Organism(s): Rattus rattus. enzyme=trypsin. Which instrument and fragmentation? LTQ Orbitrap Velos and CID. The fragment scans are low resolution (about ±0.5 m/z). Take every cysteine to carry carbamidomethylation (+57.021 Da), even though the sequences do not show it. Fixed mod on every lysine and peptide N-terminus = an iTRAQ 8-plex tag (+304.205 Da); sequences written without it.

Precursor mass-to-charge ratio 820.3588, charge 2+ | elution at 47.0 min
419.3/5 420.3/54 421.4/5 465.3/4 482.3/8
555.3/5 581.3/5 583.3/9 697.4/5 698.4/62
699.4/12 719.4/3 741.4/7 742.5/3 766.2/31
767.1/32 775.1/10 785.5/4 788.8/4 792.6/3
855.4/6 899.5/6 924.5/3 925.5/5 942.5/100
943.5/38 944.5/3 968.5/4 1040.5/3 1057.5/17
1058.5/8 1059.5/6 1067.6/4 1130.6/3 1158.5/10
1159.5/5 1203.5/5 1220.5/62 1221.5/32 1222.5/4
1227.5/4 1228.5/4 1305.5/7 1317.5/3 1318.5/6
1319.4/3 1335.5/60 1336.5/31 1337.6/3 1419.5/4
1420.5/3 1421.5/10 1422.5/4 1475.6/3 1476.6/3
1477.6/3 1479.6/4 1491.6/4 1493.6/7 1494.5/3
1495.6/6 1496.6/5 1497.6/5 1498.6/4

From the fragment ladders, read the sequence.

Charge 2+ and m/z 820.3588 put the neutral mass of the precursor at 1638.703 Da.

y series, read from the C-terminus, beginning at water plus a proton (19.018):
y(n) 482.3: +463.3 = a gap of unknown composition
y(n) 581.3: +99.0 = V
y(n) 741.4: +160.1 = C(+57.02)
y(n) 855.4: +114.0 = N
y(n) 942.5: +87.1 = S
y(n) 1057.5: +115.0 = D
y(n) 1220.5: +163.0 = Y
What remains between the final y ion and the whole peptide (MH+)? 419.2 = D with the terminal +304.21

The b series is read from the N-terminus and starts from a proton (1.007):
b1 420.3: +419.3 = D with the terminal +304.21
b2 583.3: +163.0 = Y
b3 698.4: +115.1 = D
b4 785.5: +87.1 = S
b5 899.5: +114.0 = N
b6 1059.5: +160.0 = C(+57.02)
b7 1158.5: +99.0 = V
b8 1305.5: +147.0 = F
Gap between the last b ion and the whole peptide (MH+, less water): 316.2 = a mass that would fit C(+57.02) + R

That gives DYDSNCVF[316.2]; these steps do not settle the rest.

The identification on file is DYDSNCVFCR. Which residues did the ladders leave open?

316.2 = C[Carbamidomethyl]R (calculated 316.132)
The peptide's calculated mass is 1638.707 Da.

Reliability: secure
Peak assignments: 420.3 is b1 | 421.4 is b1 isotope | 465.3 is y3-NH3 | 482.3 is y3 | 555.3 is a2 | 581.3 is y4 | 583.3 is b2 | 698.4 is b3 | 699.4 is b3 isotope | 741.4 is y5 | 742.5 is y5 isotope | 785.5 is b4 | 855.4 is y6 | 899.5 is b5 | 924.5 is y7-H2O | 925.5 is y7-NH3 | 942.5 is y7 | 943.5 is y7 isotope | 1040.5 is y8-NH3 | 1057.5 is y8 | 1058.5 is y8 isotope | 1059.5 is b6 | 1130.6 is a7 | 1158.5 is b7 | 1159.5 is b7 isotope | 1203.5 is y9-NH3 | 1220.5 is y9 | 1221.5 is y9 isotope | 1305.5 is b8